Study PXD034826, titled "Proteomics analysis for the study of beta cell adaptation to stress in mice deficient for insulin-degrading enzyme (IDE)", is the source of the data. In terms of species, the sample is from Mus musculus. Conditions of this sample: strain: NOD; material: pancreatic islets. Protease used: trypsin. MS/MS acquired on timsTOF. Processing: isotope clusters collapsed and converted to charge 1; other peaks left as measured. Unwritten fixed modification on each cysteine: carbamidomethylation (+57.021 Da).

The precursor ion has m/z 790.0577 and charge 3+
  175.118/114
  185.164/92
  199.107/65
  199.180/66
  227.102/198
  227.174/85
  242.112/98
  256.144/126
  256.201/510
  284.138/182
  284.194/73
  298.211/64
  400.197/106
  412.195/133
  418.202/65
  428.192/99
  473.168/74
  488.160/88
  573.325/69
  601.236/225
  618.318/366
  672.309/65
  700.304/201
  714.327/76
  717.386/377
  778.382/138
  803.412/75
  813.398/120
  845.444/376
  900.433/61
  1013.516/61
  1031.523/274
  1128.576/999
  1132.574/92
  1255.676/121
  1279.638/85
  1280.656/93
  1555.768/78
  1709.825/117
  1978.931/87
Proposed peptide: IVN[Deamidated]GEDAIPGSWPWQVSLQDR (80%) / another sequence or form (20%)
Neutral mass: 2367.151 Da
What each peak is:
  175.118/114 [y(1)]
  185.164/92 [a(2)]
  199.107/65 [?]
  199.180/66 [?]
  227.102/198 [?]
  227.174/85 [?]
  242.112/98 [int PGS]
  256.144/126 [int WP-CO]
  256.201/510 [?]
  284.138/182 [int WP]
  284.194/73 [?]
  298.211/64 [?]
  400.197/106 [y(3)-H2O]
  412.195/133 [int PWQ]
  418.202/65 [y(3)]
  428.192/99 [int PGSW]
  473.168/74 [?]
  488.160/88 [?]
  573.325/69 [?]
  601.236/225 [?]
  618.318/366 [y(5)]
  672.309/65 [?]
  700.304/201 [?]
  714.327/76 [?]
  717.386/377 [y(6)]
  778.382/138 [y(13)²⁺]
  803.412/75 [?]
  813.398/120 [b(8)]
  845.444/376 [y(7)]
  900.433/61 [?]
  1013.516/61 [y(8)-H2O]
  1031.523/274 [y(8)]
  1128.576/999 [y(9)]
  1132.574/92 [?]
  1255.676/121 [?]
  1279.638/85 [?]
  1280.656/93 [?]
  1555.768/78 [y(13)]
  1709.825/117 [?]
  1978.931/87 [?]